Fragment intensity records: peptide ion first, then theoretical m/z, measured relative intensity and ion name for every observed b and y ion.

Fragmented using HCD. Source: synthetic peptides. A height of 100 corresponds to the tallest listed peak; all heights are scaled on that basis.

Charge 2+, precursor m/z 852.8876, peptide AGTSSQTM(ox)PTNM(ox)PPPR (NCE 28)
- (129.066, 1) <b2>
- (175.119, 2) <y1>
- (230.114, 3) <b3>
- (272.172, 4) <y2>
- (317.146, 3) <b4>
- (369.224, 12) <y3>
- (404.178, 4) <b5>
- (463.232, 3) <y8++>
- (466.277, 57) <y4>
- (532.236, 5) <b6>
- (536.749, 1) <y9++>
- (587.273, 3) <y10++>
- (613.313, 8) <y5>
- (633.284, 7) <b7>
- (651.302, 4) <y11++>
- (694.818, 5) <y12++>
- (727.356, 5) <y6>
- (738.334, 3) <y13++>
- (780.319, 12) <b8>
- (817.369, 1) <y15++>
- (828.403, 4) <y7>
- (877.372, 1) <b9>
- (925.456, 100) <y8>
- (978.420, 1) <b10>
- (1072.491, 19) <y9>
- (1092.463, 1) <b11>
- (1173.539, 25) <y10>
- (1239.498, 6) <b12>
- (1301.598, 5) <y11>
- (1336.551, 1) <b13>
- (1388.630, 4) <y12>

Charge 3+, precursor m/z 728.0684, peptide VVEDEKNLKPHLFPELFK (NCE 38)
- (147.113, 80) <y1>
- (199.144, 65) <b2>
- (294.181, 75) <y2>
- (328.187, 8) <b3>
- (407.265, 34) <y3>
- (443.214, 17) <b4>
- (515.790, 15) <y8++>
- (536.308, 9) <y4>
- (564.316, 9) <y9++>
- (633.361, 100) <y5>
- (700.351, 13) <b6>
- (775.422, 5) <b13++>
- (780.429, 45) <y6>
- (814.394, 12) <b7>
- (888.470, 5) <b15++>
- (893.513, 23) <y7>
- (927.478, 4) <b8>
- (992.531, 4) <y16++>
- (1030.572, 98) <y8>
- (1127.625, 52) <y9>
- (1255.720, 10) <y10>
- (1289.685, 6) <b11>
- (1368.804, 4) <y11>
- (1482.847, 5) <y12>

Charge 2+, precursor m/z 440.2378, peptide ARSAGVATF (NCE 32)
- (166.086, 81) <y1>
- (228.146, 3) <b2>
- (267.134, 41) <y2>
- (271.656, 1) <b6++>
- (307.174, 1) <b7++>
- (315.178, 2) <b3>
- (338.171, 1) <y3>
- (357.698, 6) <b8++>
- (386.215, 3) <b4>
- (443.236, 19) <b5>
- (542.305, 71) <b6>
- (613.342, 100) <b7>
- (714.389, 34) <b8>

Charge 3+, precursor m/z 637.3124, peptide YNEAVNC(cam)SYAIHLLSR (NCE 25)
- (262.151, 3) <y2>
- (278.114, 44) <b2>
- (313.193, 2) <y5++>
- (375.235, 8) <y3>
- (405.253, 3) <y7++>
- (407.156, 25) <b3>
- (478.193, 15) <b4>
- (488.319, 11) <y4>
- (530.301, 9) <y9++>
- (577.262, 8) <b5>
- (610.316, 19) <y10++>
- (625.378, 22) <y5>
- (667.338, 100) <y11++>
- (716.872, 78) <y12++>
- (738.462, 10) <y6>
- (752.390, 68) <y13++>
- (809.499, 11) <y7>
- (816.912, 76) <y14++>
- (873.933, 21) <y15++>
- (972.562, 6) <y8>
- (1059.595, 10) <y9>
- (1219.625, 6) <y10>
- (1333.668, 3) <y11>

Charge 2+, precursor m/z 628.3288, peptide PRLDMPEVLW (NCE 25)
- (205.097, 52) <y1>
- (254.161, 1) <b2>
- (318.181, 42) <y2>
- (355.686, 1) <b6++>
- (367.245, 1) <b3>
- (417.250, 1) <y3>
- (420.208, 17) <b7++>
- (469.742, 57) <b8++>
- (482.272, 3) <b4>
- (526.284, 19) <b9++>
- (546.292, 1) <y4>
- (613.313, 12) <b5>
- (643.345, 6) <y5>
- (710.365, 1) <b6>
- (774.385, 1) <y6>
- (839.408, 36) <b7>
- (938.476, 100) <b8>
- (1051.560, 76) <b9>

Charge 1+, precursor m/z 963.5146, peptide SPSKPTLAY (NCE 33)
- (185.092, 55) <b2>
- (253.118, 8) <y2>
- (272.124, 44) <b3>
- (400.219, 89) <b4>
- (497.272, 15) <b5>
- (564.303, 100) <y5>
- (598.320, 10) <b6>
- (692.398, 28) <y6>
- (711.404, 55) <b7>
- (782.441, 53) <b8>
- (876.483, 12) <y8>

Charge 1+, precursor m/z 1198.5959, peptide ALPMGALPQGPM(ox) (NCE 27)
- (166.053, 1) <y1>
- (263.106, 4) <y2>
- (320.127, 12) <y3>
- (448.186, 1) <y4>
- (470.243, 5) <b5>
- (541.280, 13) <b6>
- (545.239, 100) <y5>
- (654.364, 12) <b7>
- (658.323, 9) <y6>
- (729.360, 1) <y7>
- (751.417, 1) <b8>
- (786.381, 1) <y8>
- (879.476, 4) <b9>
- (936.497, 5) <b10>
- (1014.475, 19) <y10>
- (1033.550, 1) <b11>

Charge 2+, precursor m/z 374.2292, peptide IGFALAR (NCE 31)
- (171.113, 12) <b2>
- (175.119, 27) <y1>
- (246.156, 8) <y2>
- (289.176, 1) <y5++>
- (318.181, 2) <b3>
- (359.240, 19) <y3>
- (389.218, 3) <b4>
- (430.277, 39) <y4>
- (577.346, 29) <y5>
- (634.367, 100) <y6>

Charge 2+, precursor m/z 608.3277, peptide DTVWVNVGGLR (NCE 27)
- (175.119, 2) <y1>
- (217.082, 15) <b2>
- (288.203, 1) <y2>
- (316.150, 14) <b3>
- (345.224, 3) <y3>
- (402.246, 19) <y4>
- (450.756, 11) <y8++>
- (500.290, 5) <y9++>
- (501.314, 9) <y5>
- (502.230, 16) <b4>
- (601.298, 5) <b5>
- (615.357, 63) <y6>
- (714.426, 73) <y7>
- (814.409, 2) <b7>
- (871.431, 1) <b8>
- (900.505, 100) <y8>
- (999.573, 10) <y9>